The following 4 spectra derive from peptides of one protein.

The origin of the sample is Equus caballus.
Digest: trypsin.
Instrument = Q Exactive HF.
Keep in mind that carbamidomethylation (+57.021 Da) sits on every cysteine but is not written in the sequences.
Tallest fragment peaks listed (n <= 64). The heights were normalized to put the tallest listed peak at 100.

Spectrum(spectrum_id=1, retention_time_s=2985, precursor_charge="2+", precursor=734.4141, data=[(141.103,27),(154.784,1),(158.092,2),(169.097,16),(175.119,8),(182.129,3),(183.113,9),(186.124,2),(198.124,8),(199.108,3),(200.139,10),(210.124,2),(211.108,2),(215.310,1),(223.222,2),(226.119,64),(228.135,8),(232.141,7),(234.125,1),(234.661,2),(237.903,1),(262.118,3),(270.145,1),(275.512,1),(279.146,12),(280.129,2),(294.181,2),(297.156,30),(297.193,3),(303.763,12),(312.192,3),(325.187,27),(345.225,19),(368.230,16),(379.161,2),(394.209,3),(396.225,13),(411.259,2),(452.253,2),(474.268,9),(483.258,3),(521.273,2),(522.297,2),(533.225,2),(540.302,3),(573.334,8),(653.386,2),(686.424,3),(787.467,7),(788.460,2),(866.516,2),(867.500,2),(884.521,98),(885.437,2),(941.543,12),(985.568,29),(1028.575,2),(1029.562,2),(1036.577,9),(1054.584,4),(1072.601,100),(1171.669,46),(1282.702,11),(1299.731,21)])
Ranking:
#1 APQVSTPTLVEIGR (0.99)
Peak identities:
a2	141.103
y1-NH3	158.092
b2	169.097
y1	175.119
PQ-CO internal	198.124
TP internal	199.108
QV-CO internal	200.139
PQ internal	226.119
QV internal	228.135
y2	232.141
b3-H2O	279.146
b3-NH3	280.129
PTL-H2O internal	294.181
b3	297.156
PTL internal	312.192
PQV internal	325.187
y3	345.225
a4	368.230
b4	396.225
PTLV internal	411.259
y4	474.268
b5	483.258
PTLVE internal	540.302
y5	573.334
PTLVEI internal	653.386
y6	686.424
y7	787.467
y8-H2O	866.516
y8-NH3	867.500
y8	884.521
y9	985.568
y10-H2O	1054.584
y10	1072.601
y11	1171.669
y12-NH3	1282.702
y12	1299.731

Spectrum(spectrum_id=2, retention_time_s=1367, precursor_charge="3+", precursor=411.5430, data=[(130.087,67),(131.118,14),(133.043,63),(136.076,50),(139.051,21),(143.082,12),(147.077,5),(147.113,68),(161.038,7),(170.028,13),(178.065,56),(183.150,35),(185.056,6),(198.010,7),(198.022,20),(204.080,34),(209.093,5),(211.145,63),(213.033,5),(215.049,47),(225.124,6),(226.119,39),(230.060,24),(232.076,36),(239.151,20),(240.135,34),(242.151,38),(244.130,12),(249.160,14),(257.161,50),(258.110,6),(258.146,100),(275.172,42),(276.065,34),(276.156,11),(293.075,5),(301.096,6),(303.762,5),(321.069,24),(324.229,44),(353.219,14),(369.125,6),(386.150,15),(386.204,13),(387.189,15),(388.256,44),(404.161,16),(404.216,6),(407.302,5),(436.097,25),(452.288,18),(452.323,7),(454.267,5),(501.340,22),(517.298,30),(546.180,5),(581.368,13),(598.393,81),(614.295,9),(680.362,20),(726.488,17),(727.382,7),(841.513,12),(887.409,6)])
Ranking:
#1 ACCDKPLLQK (0.99)
Peak identities:
y1-NH3	130.087
C(cam) immonium	133.043
y1	147.113
a2	204.080
b2	232.076
y2-H2O	257.161
y2-NH3	258.146
y2	275.172
PLL internal	324.229
y3	388.256
CDK internal	404.161
CCD internal	436.097
PLLQ internal	452.288
KPLL internal	452.323
DKPL internal	454.267
y4	501.340
y5-NH3	581.368
y5	598.393
y6	726.488
y7	841.513

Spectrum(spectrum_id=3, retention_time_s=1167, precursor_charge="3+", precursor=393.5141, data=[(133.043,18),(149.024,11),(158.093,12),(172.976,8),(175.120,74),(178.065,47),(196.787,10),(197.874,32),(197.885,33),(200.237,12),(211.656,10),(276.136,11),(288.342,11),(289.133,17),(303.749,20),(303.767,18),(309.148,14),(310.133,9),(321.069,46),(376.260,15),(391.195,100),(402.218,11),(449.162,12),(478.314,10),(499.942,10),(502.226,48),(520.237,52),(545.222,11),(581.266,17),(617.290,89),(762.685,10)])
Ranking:
#1 CCKLPESER (0.99)
Peak identities:
a1	133.043
y1-NH3	158.093
y1	175.120
CK internal	289.133
y5++	309.148
b2	321.069
y3	391.195
CKL internal	402.218
b3	449.162
y4-H2O	502.226
y4	520.237
b4-NH3	545.222
y5	617.290

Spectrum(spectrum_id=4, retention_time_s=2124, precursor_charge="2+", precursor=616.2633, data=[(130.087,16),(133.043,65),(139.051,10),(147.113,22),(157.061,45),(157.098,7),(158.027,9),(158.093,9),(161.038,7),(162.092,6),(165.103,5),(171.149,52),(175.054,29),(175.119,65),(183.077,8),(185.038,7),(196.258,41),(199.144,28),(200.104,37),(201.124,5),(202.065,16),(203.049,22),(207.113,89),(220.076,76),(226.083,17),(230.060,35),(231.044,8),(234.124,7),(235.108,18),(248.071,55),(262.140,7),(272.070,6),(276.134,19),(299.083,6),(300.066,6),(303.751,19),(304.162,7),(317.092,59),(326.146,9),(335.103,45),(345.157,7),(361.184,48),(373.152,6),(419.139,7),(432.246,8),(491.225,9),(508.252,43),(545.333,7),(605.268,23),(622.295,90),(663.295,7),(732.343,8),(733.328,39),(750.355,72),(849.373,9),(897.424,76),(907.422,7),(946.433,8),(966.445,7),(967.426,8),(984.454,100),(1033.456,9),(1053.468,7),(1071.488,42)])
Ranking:
#1 CSSFQNFGER (0.99)
Peak identities:
a1	133.043
y1-NH3	158.093
y1	175.119
SF-CO internal	207.113
a2	220.076
b2-H2O	230.060
SF internal	235.108
b2	248.071
FQ internal	276.134
y2	304.162
b3-H2O	317.092
b3	335.103
y3	361.184
y4-NH3	491.225
y4	508.252
y5-NH3	605.268
y5	622.295
y6-H2O	732.343
y6-NH3	733.328
y6	750.355
y7	897.424
y8-H2O	966.445
y8-NH3	967.426
y8	984.454
y9-H2O	1053.468
y9	1071.488

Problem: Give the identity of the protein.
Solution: Albumin (ALB, P35747).

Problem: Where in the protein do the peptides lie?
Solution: CSSFQNFGER (223-232), ACCDKPLLQK (300-309), APQVSTPTLVEIGR (438-451), CCKLPESER (460-468).

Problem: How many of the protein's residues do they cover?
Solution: Out of 607 residues, 43; that is 7%.